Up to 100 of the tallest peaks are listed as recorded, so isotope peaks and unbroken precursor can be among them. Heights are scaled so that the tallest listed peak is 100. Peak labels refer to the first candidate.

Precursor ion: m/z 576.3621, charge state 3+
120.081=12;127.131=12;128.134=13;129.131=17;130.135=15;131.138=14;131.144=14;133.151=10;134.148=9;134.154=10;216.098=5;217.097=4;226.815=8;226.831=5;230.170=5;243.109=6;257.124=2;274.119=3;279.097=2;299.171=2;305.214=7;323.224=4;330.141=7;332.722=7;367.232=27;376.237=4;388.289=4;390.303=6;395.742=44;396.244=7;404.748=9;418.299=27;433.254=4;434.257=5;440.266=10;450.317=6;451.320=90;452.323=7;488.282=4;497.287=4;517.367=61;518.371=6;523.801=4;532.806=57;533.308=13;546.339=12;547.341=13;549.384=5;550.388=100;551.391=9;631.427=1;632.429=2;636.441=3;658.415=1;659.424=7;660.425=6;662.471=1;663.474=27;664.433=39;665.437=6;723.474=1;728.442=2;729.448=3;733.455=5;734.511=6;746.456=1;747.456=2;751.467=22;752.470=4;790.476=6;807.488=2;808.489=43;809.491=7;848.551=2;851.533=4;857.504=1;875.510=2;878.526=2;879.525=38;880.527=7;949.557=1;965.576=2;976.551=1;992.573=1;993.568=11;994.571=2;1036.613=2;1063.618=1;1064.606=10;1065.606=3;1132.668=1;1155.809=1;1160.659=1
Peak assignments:
451.32,y1 +K[TMTpro]
550.39,y2 +V
663.47,y3 +L
734.51,y4 +A
848.55,y5 +N
418.30,b1 +[TMTpro]-L
517.37,b2 +V
664.43,b3 +F
751.47,b4 +S
808.49,b5 +G
879.53,b6 +A
993.57,b7 +N
1064.61,b8 +A
733.46,b4-H2O
790.48,b5-H2O
1160.66,b9-NH3
390.30,a1
636.44,a3
723.47,a4
851.53,a6
965.58,a7
1036.61,a8
216.10,int(SGA)
243.11,int(GAN)
257.12,int(ANA)
299.17,int(NAL)
330.14,int(SGAN)
120.08,immonium F
305.21,intact tag
127.13,tag reporter
128.13,tag reporter
129.13,tag reporter
130.14,tag reporter
131.14,tag reporter
131.14,tag reporter
133.15,tag reporter
134.15,tag reporter
134.15,tag reporter
452.32,y1+i
518.37,b2+i
551.39,y2+i
665.44,b3+i
752.47,b4+i
809.49,b5+i
880.53,b6+i
994.57,b7+i
1065.61,b8+i
Leading candidate: [TMTpro]-LVFSGANALVK[TMTpro]
Probability: 0.99
Formula: C68[13C]14H137N15[15N]4O20
Monoisotopic mass: 1726.0638 Da
Intensity explained: 70%
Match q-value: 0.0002
Protein: ABC transporter, ATP-binding protein (Bd1414, Q6MN48)
Observed mass: 1726.064 Da
Order not shown by the fragments: none

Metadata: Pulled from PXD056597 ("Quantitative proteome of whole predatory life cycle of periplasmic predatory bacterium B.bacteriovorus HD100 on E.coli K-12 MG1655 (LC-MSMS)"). The sample under study is from Bdellovibrio bacteriovorus HD100. Sample details: strain: HD100 and K-12 MG1655; material: cell pellet; genotype: wild type; medium: Ca/HEPES buffer. The peptides come from proteins digested with trypsin. Note that the instrument was Orbitrap Fusion Lumos.